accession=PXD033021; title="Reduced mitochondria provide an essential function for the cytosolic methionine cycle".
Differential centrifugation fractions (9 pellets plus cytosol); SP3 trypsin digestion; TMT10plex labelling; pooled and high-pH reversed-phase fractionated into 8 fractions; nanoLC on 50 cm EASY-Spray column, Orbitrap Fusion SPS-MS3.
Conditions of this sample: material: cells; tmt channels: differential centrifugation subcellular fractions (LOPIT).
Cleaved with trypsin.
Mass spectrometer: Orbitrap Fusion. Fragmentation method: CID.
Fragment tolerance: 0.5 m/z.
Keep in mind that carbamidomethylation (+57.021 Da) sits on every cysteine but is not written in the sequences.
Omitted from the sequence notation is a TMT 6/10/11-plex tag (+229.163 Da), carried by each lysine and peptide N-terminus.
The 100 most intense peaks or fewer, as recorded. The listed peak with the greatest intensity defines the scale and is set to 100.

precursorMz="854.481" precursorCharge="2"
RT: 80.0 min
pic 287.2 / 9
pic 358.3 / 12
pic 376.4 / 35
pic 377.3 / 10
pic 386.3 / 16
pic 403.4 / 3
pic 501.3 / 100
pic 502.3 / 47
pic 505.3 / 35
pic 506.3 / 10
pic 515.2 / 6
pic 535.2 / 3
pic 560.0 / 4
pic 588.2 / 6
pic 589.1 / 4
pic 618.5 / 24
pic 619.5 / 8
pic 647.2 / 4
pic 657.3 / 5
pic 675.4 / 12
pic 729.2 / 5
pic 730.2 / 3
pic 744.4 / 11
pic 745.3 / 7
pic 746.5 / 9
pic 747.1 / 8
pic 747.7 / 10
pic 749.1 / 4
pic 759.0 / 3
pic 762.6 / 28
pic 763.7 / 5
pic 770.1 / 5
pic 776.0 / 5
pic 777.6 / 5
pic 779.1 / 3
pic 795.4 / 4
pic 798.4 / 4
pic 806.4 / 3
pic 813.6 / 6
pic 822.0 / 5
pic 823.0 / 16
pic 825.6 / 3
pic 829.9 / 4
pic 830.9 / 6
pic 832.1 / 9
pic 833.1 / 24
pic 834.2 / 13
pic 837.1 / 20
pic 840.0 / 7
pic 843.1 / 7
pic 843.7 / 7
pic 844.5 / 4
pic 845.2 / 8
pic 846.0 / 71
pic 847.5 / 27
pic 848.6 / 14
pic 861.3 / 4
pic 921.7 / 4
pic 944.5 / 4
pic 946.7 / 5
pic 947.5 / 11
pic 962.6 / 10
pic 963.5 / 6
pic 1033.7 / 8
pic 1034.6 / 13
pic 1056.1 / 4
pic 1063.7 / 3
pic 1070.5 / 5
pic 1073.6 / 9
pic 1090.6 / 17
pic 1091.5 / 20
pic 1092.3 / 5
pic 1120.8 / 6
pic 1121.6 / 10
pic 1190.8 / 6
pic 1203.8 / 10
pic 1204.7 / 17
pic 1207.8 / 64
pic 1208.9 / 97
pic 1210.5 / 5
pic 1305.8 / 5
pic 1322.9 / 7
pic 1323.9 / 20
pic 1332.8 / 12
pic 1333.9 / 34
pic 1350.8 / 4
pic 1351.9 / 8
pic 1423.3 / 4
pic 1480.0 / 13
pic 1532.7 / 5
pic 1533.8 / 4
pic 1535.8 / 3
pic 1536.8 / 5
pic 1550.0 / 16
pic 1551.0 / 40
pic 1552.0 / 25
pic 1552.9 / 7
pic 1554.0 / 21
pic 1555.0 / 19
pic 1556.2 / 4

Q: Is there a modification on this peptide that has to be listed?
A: No, there is none to report.

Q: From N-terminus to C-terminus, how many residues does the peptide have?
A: The peptide is 12 residues long.

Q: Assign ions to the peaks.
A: 376.4 y1 +K | 505.3 y2 +E | 618.5 y3 +I | 746.5 y4 +Q | 847.5 y5 +T | 946.7 y6 +V | 1033.7 y7 +S | 1120.8 y8 +S | 1207.8 y9 +S | 1322.9 y10 +D | 287.2 b1 +G | 386.3 b2 +V | 501.3 b3 +D | 588.2 b4 +S | 675.4 b5 +S | 762.6 b6 +S | 962.6 b8 +VT | 1090.6 b9 +Q | 1203.8 b10 +I | 1332.8 b11 +E | 1305.8 y10-NH3 | 657.3 b5-H2O | 744.4 b6-H2O | 944.5 b8-H2O | 1073.6 b9-NH3 | 358.3 a2 or y1-H2O | 377.3 y1 iso1 | 506.3 y2 iso1 | 619.5 y3 iso1 | 745.3 b6-H2O iso1 | 763.7 b6 iso1 | 848.6 y5 iso1 | 963.5 b8 iso1

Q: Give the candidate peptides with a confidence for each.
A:
#1 GVDSSSVTQIEK, 0.99

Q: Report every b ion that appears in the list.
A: b1, b2, b3, b4, b5, b6, b8, b9, b10 and b11.

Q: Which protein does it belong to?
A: Sec1-like protein (PAPYR_4710, A0ABQ8UJK4), residues 602 to 613.

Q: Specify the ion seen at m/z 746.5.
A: You are looking at y4 at m/z 746.5, which corresponds to the last 4 residues (QIEK), charge 1+.

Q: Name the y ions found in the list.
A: y1, y2, y3, y4, y5, y6, y7, y8, y9 and y10.